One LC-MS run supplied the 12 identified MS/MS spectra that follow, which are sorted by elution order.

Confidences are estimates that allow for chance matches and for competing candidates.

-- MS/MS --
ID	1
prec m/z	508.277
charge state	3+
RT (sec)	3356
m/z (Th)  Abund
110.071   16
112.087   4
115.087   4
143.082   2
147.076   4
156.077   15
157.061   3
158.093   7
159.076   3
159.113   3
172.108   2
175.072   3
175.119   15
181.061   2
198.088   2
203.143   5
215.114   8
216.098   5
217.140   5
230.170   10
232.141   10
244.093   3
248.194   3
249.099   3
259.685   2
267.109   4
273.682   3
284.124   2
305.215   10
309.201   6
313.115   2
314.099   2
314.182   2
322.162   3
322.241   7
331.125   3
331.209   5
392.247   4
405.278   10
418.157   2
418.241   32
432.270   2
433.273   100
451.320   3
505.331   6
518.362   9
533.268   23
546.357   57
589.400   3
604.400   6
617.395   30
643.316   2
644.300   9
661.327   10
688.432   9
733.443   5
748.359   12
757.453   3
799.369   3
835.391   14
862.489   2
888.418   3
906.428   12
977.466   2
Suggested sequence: [TMTpro]-QIAASSQDSVGR
Reliability: 99%
Close rivals: nothing close
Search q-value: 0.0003 | Source protein: Delta-1-pyrroline-5-carboxylate synthase (ALDH18A1, P54886) | Residues the ladder does not order: none
Annotated peaks: 175.119 is y1 | 232.141 is y2 | 331.209 is y3 | 418.241 is y4 | 533.268 is y5 | 661.327 is y6 | 748.359 is y7 | 835.391 is y8 | 906.428 is y9 | 977.466 is y10 | 433.273 is b1 | 546.357 is b2 | 617.395 is b3 | 688.432 is b4 | 862.489 is b6 | 158.093 is y1-NH3 | 215.114 is y2-NH3 | 314.182 is y3-NH3 | 643.316 is y6-H2O | 644.300 is y6-NH3 | 322.162 is y6-H2O++ | 888.418 is y9-H2O | 757.453 is b5-H2O | 405.278 is a1 | 518.362 is a2 | 589.400 is a3 | 115.087 is internal AA-CO | 143.082 is internal AA | 147.076 is internal SS-CO | 157.061 is internal SS-H2O | 159.076 is internal AS | 175.072 is internal SS | 198.088 is internal SQ-H2O | 216.098 is internal SQ | 244.093 is internal QD | 313.115 is internal SQD-H2O | 331.125 is internal SQD | 418.157 is internal SSQD | 112.087 is imm(R-NH3) | 305.215 is tag ion

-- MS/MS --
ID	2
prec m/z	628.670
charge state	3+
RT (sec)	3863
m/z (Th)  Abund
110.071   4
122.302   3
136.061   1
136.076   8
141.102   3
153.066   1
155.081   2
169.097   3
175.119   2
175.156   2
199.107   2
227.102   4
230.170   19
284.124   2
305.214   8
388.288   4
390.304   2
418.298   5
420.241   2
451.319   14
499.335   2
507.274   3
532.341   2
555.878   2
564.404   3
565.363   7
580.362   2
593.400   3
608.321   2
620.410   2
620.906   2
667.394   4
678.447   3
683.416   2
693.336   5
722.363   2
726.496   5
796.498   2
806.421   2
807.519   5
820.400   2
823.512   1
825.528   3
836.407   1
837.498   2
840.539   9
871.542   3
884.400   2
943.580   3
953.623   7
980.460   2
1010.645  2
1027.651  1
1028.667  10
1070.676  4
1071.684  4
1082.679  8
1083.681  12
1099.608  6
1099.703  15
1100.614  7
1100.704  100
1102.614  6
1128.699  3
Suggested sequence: [TMTpro]-SDTNNSGPEINK[TMTpro]
Reliability: 90%
Close rivals: nothing close
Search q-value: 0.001 | Source protein: Probable helicase with zinc finger domain (HELZ, P42694) | Residues the ladder does not order: S1-D2, S6-G7, P8-E9
Annotated peaks: 451.319 is y1 | 565.363 is y2 | 678.447 is y3 | 507.274 is b2 | 608.321 is b3 | 722.363 is b4 | 836.407 is b5 | 980.460 is b7 | 305.214 is tag ion

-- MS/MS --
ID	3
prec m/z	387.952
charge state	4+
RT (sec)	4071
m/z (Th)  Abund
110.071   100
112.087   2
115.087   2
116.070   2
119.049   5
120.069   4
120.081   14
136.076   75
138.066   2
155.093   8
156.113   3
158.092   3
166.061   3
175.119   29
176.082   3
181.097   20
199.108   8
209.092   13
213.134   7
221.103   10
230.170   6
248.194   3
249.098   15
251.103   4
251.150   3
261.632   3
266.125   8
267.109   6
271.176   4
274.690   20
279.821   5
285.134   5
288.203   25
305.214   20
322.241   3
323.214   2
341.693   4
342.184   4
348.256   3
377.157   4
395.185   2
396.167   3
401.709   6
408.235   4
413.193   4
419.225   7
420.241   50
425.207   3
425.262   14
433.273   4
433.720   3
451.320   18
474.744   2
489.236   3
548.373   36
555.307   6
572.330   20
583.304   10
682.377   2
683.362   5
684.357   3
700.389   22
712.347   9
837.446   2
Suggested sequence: [TMTpro]-DYEHQFHLR
Reliability: 99%
Close rivals: nothing close
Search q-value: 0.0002 | Source protein: Rab GTPase-binding effector protein 1 (RABEP1, Q15276) | Residues the ladder does not order: none
Annotated peaks: 175.119 is y1 | 288.203 is y2 | 425.262 is y3 | 213.134 is y3++ | 572.330 is y4 | 700.389 is y5 | 837.446 is y6 | 419.225 is y6++ | 279.821 is y6+++ | 420.241 is b1 | 583.304 is b2 | 712.347 is b3 | 425.207 is b4++ | 489.236 is b5++ | 158.092 is y1-NH3 | 271.176 is y2-NH3 | 408.235 is y3-NH3 | 683.362 is y5-NH3 | 342.184 is y5-NH3++ | 474.744 is y7-H2O++ | 555.307 is a2 | 684.357 is a3 | 249.098 is internal EH-H2O | 251.150 is internal HL | 266.125 is internal HQ | 267.109 is internal EH | 285.134 is internal FH | 413.193 is internal HQF | 110.071 is imm(H) | 112.087 is imm(R-NH3) | 120.081 is imm(F) | 136.076 is imm(Y) | 305.214 is tag ion

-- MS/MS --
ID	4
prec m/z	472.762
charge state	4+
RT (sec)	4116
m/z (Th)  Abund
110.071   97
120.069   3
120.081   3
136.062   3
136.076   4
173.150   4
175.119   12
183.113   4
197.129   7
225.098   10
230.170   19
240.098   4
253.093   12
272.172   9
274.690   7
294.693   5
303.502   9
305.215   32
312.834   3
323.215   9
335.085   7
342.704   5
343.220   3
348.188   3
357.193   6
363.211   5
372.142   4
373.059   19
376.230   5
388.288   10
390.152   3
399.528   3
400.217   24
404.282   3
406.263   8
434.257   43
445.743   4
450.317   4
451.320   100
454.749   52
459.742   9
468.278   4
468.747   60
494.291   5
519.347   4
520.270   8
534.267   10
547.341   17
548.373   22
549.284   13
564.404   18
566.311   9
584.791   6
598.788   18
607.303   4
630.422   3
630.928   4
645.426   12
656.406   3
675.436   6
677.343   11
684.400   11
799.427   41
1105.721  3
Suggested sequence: [TMTpro]-EIHDHMEQLK[TMTpro]
Reliability: 99%
Close rivals: nothing close
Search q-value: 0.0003 | Source protein: Nesprin-1 (SYNE1, Q8NF91) | Residues the ladder does not order: none
Annotated peaks: 451.320 is y1 | 564.404 is y2 | 434.257 is b1 | 547.341 is b2 | 684.400 is b3 | 342.704 is b3++ | 799.427 is b4 | 400.217 is b4++ | 468.747 is b5++ | 312.834 is b5+++ | 534.267 is b6++ | 598.788 is b7++ | 399.528 is b7+++ | 675.436 is y3-NH3 | 459.742 is b5-H2O++ | 406.263 is a1 | 519.347 is a2 | 656.406 is a3 | 225.098 is internal HD-CO | 253.093 is internal HD | 390.152 is internal HDH | 110.071 is imm(H) | 305.215 is tag ion

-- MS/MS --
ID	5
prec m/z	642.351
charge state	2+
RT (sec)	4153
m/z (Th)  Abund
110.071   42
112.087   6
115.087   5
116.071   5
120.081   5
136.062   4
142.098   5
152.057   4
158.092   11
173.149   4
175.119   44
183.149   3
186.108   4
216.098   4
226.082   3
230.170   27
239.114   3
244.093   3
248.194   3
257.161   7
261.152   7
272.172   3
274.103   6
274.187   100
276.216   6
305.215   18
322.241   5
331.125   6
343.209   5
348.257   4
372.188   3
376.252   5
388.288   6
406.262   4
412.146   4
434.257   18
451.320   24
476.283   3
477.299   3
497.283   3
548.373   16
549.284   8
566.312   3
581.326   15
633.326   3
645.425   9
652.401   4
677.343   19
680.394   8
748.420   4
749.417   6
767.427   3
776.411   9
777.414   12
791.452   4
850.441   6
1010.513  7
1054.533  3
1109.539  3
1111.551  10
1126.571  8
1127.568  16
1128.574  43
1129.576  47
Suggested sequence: [TMTpro]-EFVSQDVR
Reliability: 99%
Close rivals: nothing close
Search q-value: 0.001 | Source protein: A-kinase anchor protein 6 (AKAP6, Q13023) | Residues the ladder does not order: Q5-D6
Annotated peaks: 175.119 is y1 | 274.187 is y2 | 850.441 is y7 | 434.257 is b1 | 581.326 is b2 | 680.394 is b3 | 767.427 is b4 | 1010.513 is b6 | 158.092 is y1-NH3 | 257.161 is y2-NH3 | 372.188 is y3-NH3 | 749.417 is b4-H2O | 406.262 is a1 | 652.401 is a3 | 331.125 is internal SQD | 112.087 is imm(R-NH3) | 120.081 is imm(F) | 305.215 is tag ion

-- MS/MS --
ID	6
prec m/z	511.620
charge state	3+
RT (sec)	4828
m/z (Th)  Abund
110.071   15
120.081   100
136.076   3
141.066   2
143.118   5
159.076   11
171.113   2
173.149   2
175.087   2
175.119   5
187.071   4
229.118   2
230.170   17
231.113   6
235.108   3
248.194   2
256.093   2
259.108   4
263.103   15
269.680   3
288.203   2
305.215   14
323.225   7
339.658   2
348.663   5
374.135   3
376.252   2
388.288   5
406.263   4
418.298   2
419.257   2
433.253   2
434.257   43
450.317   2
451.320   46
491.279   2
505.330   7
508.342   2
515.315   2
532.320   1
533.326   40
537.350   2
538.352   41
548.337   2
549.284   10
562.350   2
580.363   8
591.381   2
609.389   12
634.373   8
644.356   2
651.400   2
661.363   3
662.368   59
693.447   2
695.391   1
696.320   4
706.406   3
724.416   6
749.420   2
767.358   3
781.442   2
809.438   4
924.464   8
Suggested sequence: [TMTpro]-EVEFDASK[TMTpro]
Reliability: 99%
Close rivals: nothing close
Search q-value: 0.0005 | Source protein: Myosin light chain 3 (MYL3, P08590) | Residues the ladder does not order: none
Annotated peaks: 451.320 is y1 | 538.352 is y2 | 269.680 is y2++ | 609.389 is y3 | 724.416 is y4 | 434.257 is b1 | 533.326 is b2 | 662.368 is b3 | 809.438 is b4 | 924.464 is b5 | 591.381 is y3-H2O | 706.406 is y4-H2O | 515.315 is b2-H2O | 644.356 is b3-H2O | 406.263 is a1 | 505.330 is a2 | 634.373 is a3 | 781.442 is a4 | 141.066 is internal AS-H2O | 159.076 is internal AS | 187.071 is internal DA | 229.118 is internal VE | 235.108 is internal FD-CO | 263.103 is internal FD | 120.081 is imm(F) | 305.215 is tag ion

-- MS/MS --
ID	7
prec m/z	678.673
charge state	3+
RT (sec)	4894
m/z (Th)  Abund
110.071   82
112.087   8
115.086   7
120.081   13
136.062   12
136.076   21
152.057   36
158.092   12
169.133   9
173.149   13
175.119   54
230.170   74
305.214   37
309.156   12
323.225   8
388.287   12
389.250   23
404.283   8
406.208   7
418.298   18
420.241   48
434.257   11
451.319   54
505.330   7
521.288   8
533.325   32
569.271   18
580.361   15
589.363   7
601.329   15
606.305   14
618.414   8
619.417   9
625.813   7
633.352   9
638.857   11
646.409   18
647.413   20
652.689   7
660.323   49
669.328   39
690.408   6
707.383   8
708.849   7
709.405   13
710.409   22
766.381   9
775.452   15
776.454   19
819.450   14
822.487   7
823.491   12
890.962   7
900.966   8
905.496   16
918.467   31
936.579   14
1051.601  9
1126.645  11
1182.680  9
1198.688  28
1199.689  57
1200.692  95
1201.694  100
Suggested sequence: [TMTpro]-LGNTEC[Carbamidomethyl]HPEQFLER
Reliability: 90%
Close rivals: nothing close
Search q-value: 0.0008 | Source protein: Protein TASOR (TASOR, Q9UK61) | Residues the ladder does not order: G2-N3, C6-H7, P8-E13
Annotated peaks: 175.119 is y1 | 918.467 is y7 | 418.298 is b1 | 589.363 is b3 | 690.408 is b4 | 819.450 is b5 | 158.092 is y1-NH3 | 110.071 is imm(H) | 112.087 is imm(R-NH3) | 120.081 is imm(F) | 305.214 is tag ion

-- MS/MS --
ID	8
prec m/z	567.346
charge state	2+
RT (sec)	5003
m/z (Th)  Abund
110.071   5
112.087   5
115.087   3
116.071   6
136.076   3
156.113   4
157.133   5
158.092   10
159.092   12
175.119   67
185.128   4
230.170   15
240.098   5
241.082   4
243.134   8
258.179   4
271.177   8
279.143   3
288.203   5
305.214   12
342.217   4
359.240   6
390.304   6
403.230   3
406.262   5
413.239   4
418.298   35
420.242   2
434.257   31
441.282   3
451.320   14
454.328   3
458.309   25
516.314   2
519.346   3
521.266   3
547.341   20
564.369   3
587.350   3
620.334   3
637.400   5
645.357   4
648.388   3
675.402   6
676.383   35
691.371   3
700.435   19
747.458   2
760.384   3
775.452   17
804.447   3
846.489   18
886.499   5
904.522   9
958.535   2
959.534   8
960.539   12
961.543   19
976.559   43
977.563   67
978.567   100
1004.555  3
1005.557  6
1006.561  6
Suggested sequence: [TMTpro]-ELEVAIR
Reliability: 99%
Close rivals: nothing close
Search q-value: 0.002 | Source protein: Plasma alpha-L-fucosidase (FUCA2, Q9BTY2) | Residues the ladder does not order: none
Annotated peaks: 175.119 is y1 | 288.203 is y2 | 359.240 is y3 | 458.309 is y4 | 587.350 is y5 | 700.435 is y6 | 434.257 is b1 | 547.341 is b2 | 676.383 is b3 | 775.452 is b4 | 846.489 is b5 | 158.092 is y1-NH3 | 271.177 is y2-NH3 | 342.217 is y3-NH3 | 441.282 is y4-NH3 | 406.262 is a1 | 519.346 is a2 | 648.388 is a3 | 747.458 is a4 | 413.239 is internal LEVA | 112.087 is imm(R-NH3) | 305.214 is tag ion

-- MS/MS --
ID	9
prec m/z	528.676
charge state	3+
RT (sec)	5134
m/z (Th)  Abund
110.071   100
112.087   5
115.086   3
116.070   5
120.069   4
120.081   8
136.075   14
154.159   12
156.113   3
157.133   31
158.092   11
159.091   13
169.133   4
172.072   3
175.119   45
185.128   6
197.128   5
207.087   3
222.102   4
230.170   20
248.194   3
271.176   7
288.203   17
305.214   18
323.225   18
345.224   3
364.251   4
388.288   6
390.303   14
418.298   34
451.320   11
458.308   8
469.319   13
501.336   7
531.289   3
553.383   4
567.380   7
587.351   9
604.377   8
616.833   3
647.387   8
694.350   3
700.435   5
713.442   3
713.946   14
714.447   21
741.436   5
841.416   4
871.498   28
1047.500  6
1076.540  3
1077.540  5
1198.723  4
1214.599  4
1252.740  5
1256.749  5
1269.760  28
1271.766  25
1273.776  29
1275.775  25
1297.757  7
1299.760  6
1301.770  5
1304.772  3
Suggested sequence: [TMTpro]-LSK[TMTpro]PVYLR
Reliability: 99%
Close rivals: nothing close
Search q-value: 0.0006 | Source protein: LYR motif-containing protein 1 (LYRM1, O43325) | Residues the ladder does not order: S2-K3, P4-V5
Annotated peaks: 175.119 is y1 | 288.203 is y2 | 647.387 is y5 | 418.298 is b1 | 469.319 is b3++ | 567.380 is b5++ | 158.092 is y1-NH3 | 271.176 is y2-NH3 | 390.303 is a1 | 112.087 is imm(R-NH3) | 136.075 is imm(Y) | 305.214 is tag ion

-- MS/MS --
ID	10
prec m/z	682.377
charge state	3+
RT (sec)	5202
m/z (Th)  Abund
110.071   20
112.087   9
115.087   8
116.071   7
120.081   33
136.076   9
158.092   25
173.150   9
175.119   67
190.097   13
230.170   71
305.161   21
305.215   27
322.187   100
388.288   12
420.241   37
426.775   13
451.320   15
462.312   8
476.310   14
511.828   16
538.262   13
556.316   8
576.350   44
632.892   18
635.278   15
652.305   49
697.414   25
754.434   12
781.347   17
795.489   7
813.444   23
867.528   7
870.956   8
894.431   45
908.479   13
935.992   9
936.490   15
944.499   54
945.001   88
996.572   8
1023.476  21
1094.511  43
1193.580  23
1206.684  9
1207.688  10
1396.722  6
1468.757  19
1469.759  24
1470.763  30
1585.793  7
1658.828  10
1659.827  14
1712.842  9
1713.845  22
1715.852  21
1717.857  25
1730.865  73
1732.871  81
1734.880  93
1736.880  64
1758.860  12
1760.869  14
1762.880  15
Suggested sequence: [TMTpro]-DK[TMTpro]VAELENSEFR
Reliability: 99%
Close rivals: nothing close
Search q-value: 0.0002 | Source protein: Lymphocyte function-associated antigen 3 (CD58, P19256) | Residues the ladder does not order: S9-E10
Annotated peaks: 175.119 is y1 | 322.187 is y2 | 538.262 is y4 | 652.305 is y5 | 781.347 is y6 | 894.431 is y7 | 1023.476 is y8 | 1094.511 is y9 | 1193.580 is y10 | 813.444 is y11++ | 420.241 is b1 | 426.775 is b2++ | 476.310 is b3++ | 511.828 is b4++ | 576.350 is b5++ | 632.892 is b6++ | 697.414 is b7++ | 754.434 is b8++ | 158.092 is y1-NH3 | 305.161 is y2-NH3 | 635.278 is y5-NH3 | 112.087 is imm(R-NH3) | 120.081 is imm(F) | 305.215 is tag ion

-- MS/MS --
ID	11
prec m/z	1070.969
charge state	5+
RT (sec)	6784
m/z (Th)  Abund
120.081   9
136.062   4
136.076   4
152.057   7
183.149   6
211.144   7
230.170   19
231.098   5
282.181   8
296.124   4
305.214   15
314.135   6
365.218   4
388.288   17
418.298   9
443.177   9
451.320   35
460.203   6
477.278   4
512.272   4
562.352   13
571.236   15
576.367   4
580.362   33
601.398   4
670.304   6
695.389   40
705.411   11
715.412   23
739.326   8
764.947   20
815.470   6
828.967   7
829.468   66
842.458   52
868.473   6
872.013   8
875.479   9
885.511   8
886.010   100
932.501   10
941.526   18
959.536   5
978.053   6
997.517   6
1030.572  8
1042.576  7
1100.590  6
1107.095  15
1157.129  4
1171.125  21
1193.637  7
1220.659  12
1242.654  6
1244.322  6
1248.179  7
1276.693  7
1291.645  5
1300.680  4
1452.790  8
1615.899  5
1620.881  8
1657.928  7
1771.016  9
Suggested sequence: [TMTpro]-LSAEYEK[TMTpro]VELPSEEQVSGSQGPSEEK[TMTpro]PAPLATEVFDEK[TMTpro]
Reliability: 99%
Close rivals: nothing close
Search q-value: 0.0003 | Source protein: A-kinase anchor protein 12 (AKAP12, Q02952) | Residues the ladder does not order: S2-A3, P11-S12, S17-Q20, P22-K26, P27-A28, P29-L30, A31-E33
Annotated peaks: 451.320 is y1 | 580.362 is y2 | 695.389 is y3 | 842.458 is y4 | 941.526 is y5 | 1242.654 is y8 | 1452.790 is y10 | 1620.881 is y12 | 1248.179 is y17++ | 1276.693 is y18++ | 418.298 is b1 | 576.367 is b3 | 705.411 is b4 | 868.473 is b5 | 997.517 is b6 | 715.412 is b7++ | 764.947 is b8++ | 1657.928 is b9 | 829.468 is b9++ | 1771.016 is b10 | 886.010 is b10++ | 978.053 is b12++ | 1042.576 is b13++ | 1107.095 is b14++ | 1171.125 is b15++ | 1220.659 is b16++ | 1244.322 is b26+++ | 562.352 is y2-H2O | 183.149 is internal LP-CO | 211.144 is internal LP | 231.098 is internal TE | 282.181 is internal APL | 296.124 is internal PSE-H2O | 314.135 is internal PSE | 443.177 is internal PSEE | 512.272 is internal PLATE | 571.236 is internal PSEEQ | 601.398 is internal K[TMTpro]PA | 670.304 is internal PSEEQV | 875.479 is internal PSEEK[TMTpro] | 120.081 is imm(F) | 136.076 is imm(Y) | 305.214 is tag ion

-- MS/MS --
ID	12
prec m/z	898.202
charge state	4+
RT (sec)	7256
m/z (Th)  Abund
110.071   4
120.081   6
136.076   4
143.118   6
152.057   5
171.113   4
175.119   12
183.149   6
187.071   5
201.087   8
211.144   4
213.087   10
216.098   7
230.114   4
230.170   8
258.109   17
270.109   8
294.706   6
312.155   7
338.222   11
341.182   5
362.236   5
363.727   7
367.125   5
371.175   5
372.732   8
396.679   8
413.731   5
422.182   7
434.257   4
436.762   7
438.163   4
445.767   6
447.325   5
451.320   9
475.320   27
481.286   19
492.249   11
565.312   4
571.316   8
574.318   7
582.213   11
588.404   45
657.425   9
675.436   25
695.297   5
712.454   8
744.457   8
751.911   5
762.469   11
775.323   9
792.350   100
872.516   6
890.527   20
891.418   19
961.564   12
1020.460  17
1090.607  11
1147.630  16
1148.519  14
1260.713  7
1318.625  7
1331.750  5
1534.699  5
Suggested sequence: [TMTpro]-GILSSQAEGLANGPDVLETDGLQEVPLC[Carbamidomethyl]SC[Carbamidomethyl]R
Reliability: 99%
Close rivals: nothing close
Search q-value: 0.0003 | Source protein: Histone-lysine N-methyltransferase EHMT1 (EHMT1, Q9H9B1) | Residues the ladder does not order: N12-E18, T19-D20, G21-L22, S29-C30
Annotated peaks: 175.119 is y1 | 422.182 is y3 | 582.213 is y4 | 695.297 is y5 | 792.350 is y6 | 396.679 is y6++ | 891.418 is y7 | 1020.460 is y8 | 1148.519 is y9 | 1318.625 is y11 | 1534.699 is y13 | 362.236 is b1 | 475.320 is b2 | 588.404 is b3 | 675.436 is b4 | 762.469 is b5 | 890.527 is b6 | 961.564 is b7 | 1090.607 is b8 | 1147.630 is b9 | 1260.713 is b10 | 1331.750 is b11 | 775.323 is y6-NH3 | 657.425 is b4-H2O | 744.457 is b5-H2O | 872.516 is b6-H2O | 447.325 is a2 | 143.118 is internal GL-CO | 171.113 is internal GL | 183.149 is internal PL-CO | 187.071 is internal EG | 201.087 is internal AE | 211.144 is internal PL | 213.087 is internal PD | 216.098 is internal SQ | 230.114 is internal QE-CO | 258.109 is internal QE | 270.109 is internal GPD | 312.155 is internal PDV | 371.175 is internal PLC[Carbamidomethyl]

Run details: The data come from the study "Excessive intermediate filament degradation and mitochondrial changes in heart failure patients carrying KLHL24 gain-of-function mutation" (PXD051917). The biological source of the sample is Homo sapiens. Protein cleavage by trypsin. Acquisition: HCD on Orbitrap Exploris 480.